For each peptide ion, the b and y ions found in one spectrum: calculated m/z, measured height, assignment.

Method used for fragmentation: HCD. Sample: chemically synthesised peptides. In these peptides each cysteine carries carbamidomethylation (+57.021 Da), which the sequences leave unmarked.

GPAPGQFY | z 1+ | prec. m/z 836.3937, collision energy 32
- (155.0815,14%) [b2]
- (182.0812,11%) [y1]
- (226.1186,8%) [b3]
- (323.1714,4%) [b4]
- (329.1496,13%) [y2]
- (380.1928,6%) [b5]
- (457.2082,5%) [y3]
- (508.2514,9%) [b6]
- (611.2824,100%) [y5]
- (655.3198,8%) [b7]
- (682.3195,5%) [y6]

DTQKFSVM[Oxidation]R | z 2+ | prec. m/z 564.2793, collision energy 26
- (175.1190,7%) [y1]
- (217.0819,12%) [b2]
- (322.1544,5%) [y2]
- (345.1405,12%) [b3]
- (392.2127,10%) [y6(2+)]
- (421.2228,7%) [y3]
- (456.2420,24%) [y7(2+)]
- (473.2354,7%) [b4]
- (506.7658,62%) [y8(2+)]
- (508.2548,45%) [y4]
- (620.3038,17%) [b5]
- (655.3232,100%) [y5]
- (707.3359,2%) [b6]
- (783.4182,50%) [y6]
- (911.4767,10%) [y7]
- (953.4397,2%) [b8]

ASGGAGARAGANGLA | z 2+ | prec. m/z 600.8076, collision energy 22
- (159.0764,5%) [b2]
- (203.1390,7%) [y2]
- (260.1605,4%) [y3]
- (273.1194,7%) [b4]
- (344.1565,18%) [b5]
- (472.2150,4%) [b7]
- (499.7418,42%) [b13(2+)]
- (521.7731,10%) [y13(2+)]
- (556.2838,100%) [b14(2+)]
- (565.2891,10%) [y14(2+)]
- (573.2991,4%) [y7]
- (628.3162,8%) [b8]
- (699.3533,6%) [b9]
- (729.4002,4%) [y8]
- (756.3748,6%) [b10]
- (800.4373,4%) [y9]
- (827.4119,12%) [b11]
- (857.4588,17%) [y10]
- (928.4959,3%) [y11]
- (941.4548,6%) [b12]
- (998.4763,18%) [b13]

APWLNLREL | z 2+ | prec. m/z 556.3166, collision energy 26
- (169.0972,17%) [b2]
- (355.1765,17%) [b3]
- (417.2456,5%) [y3]
- (426.2480,2%) [b7(2+)]
- (468.2605,9%) [b4]
- (472.2716,14%) [y7(2+)]
- (490.7693,5%) [b8(2+)]
- (520.7980,100%) [y8(2+)]
- (530.3297,9%) [y4]
- (582.3035,2%) [b5]
- (644.3726,43%) [y5]
- (757.4567,40%) [y6]
- (943.5359,45%) [y7]
- (1040.5887,2%) [y8]

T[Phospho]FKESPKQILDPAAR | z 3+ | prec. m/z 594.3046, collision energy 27
- (175.1190,6%) [y1]
- (207.6266,4%) [y4(2+)]
- (265.1401,2%) [y5(2+)]
- (414.2459,100%) [y4]
- (442.2534,8%) [y8(2+)]
- (529.2729,42%) [y5]
- (554.8273,12%) [y10(2+)]
- (598.3433,10%) [y11(2+)]
- (642.3569,57%) [y6]
- (662.8646,30%) [y12(2+)]
- (726.9121,18%) [y13(2+)]
- (755.4410,37%) [y7]
- (800.4463,46%) [y14(2+)]
- (883.4996,12%) [y8]

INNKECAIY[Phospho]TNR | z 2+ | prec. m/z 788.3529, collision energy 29
- (175.1190,15%) [y1]
- (228.1343,22%) [b2]
- (289.1619,7%) [y2]
- (342.1772,9%) [b3]
- (390.2096,16%) [y3]
- (470.2722,18%) [b4]
- (599.3148,27%) [b5]
- (617.7679,33%) [y9(2+)]
- (633.2392,64%) [y4]
- (674.7894,77%) [y10(2+)]
- (731.8109,77%) [y11(2+)]
- (746.3233,34%) [y5]
- (759.3454,16%) [b6]
- (817.3604,42%) [y6]
- (830.3825,9%) [b7]
- (943.4666,17%) [b8]
- (977.3911,100%) [y7]
- (1106.4336,93%) [y8]
- (1234.5286,25%) [y9]
- (1348.5715,16%) [y10]

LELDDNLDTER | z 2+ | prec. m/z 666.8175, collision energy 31
- (175.1190,13%) [y1]
- (243.1339,86%) [b2]
- (304.1616,7%) [y2]
- (356.2180,4%) [b3]
- (405.2092,24%) [y3]
- (471.2449,2%) [b4]
- (489.2122,5%) [y8(2+)]
- (520.2361,30%) [y4]
- (545.7542,5%) [y9(2+)]
- (586.2719,1%) [b5]
- (610.2755,2%) [y10(2+)]
- (633.3203,18%) [y5]
- (700.3148,2%) [b6]
- (747.3632,29%) [y6]
- (862.3901,44%) [y7]
- (977.4171,78%) [y8]
- (1090.5011,100%) [y9]
- (1219.5437,15%) [y10]

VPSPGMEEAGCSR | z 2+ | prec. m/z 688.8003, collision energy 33
- (175.1190,3%) [y1]
- (197.1284,14%) [b2]
- (262.1510,1%) [y2]
- (284.1605,10%) [b3]
- (422.1816,1%) [y3]
- (479.2031,8%) [y4]
- (547.2237,100%) [y10(2+)]
- (550.2402,11%) [y5]
- (590.7397,15%) [y11(2+)]
- (639.2661,22%) [y12(2+)]
- (679.2828,14%) [y6]
- (808.3254,15%) [y7]
- (939.3659,9%) [y8]
- (996.3873,17%) [y9]
- (1093.4401,36%) [y10]
- (1180.4722,26%) [y11]
- (1277.5249,5%) [y12]

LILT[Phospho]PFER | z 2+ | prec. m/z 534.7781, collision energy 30
- (175.1190,7%) [y1]
- (227.1754,57%) [b2]
- (340.2595,4%) [b3]
- (421.6940,13%) [y6(2+)]
- (451.2299,7%) [y3]
- (478.2361,7%) [y7(2+)]
- (548.2827,100%) [y4]
- (729.2968,9%) [y5]
- (842.3808,59%) [y6]
- (955.4648,6%) [y7]

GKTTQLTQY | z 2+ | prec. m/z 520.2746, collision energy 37
- (182.0812,100%) [y1]
- (186.1237,43%) [b2]
- (258.6425,4%) [b5(2+)]
- (287.1714,16%) [b3]
- (310.1397,14%) [y2]
- (365.7083,4%) [b7(2+)]
- (388.2191,11%) [b4]
- (411.1874,7%) [y3]
- (516.2776,33%) [b5]
- (629.3617,25%) [b6]
- (730.4094,9%) [b7]
- (858.4680,6%) [b8]

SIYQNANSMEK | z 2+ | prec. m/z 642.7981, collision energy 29
- (147.1128,8%) [y1]
- (201.1234,48%) [b2]
- (276.1554,7%) [y2]
- (364.1867,9%) [b3]
- (407.1959,7%) [y3]
- (461.2084,6%) [y8(2+)]
- (494.2279,14%) [y4]
- (542.7401,25%) [y9(2+)]
- (608.2708,20%) [y5]
- (679.3079,29%) [y6]
- (793.3509,100%) [y7]
- (921.4095,42%) [y8]
- (1084.4728,93%) [y9]

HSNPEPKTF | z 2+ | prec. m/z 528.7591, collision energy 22
- (166.0863,8%) [y1]
- (225.0982,38%) [b2]
- (267.1339,56%) [y2]
- (339.1411,27%) [b3]
- (395.6957,19%) [b7(2+)]
- (446.2196,66%) [b8(2+)]
- (492.2816,65%) [y4]
- (565.2365,100%) [b5]
- (718.3770,31%) [y6]
- (790.3842,74%) [b7]
- (832.4199,39%) [y7]
- (919.4520,31%) [y8]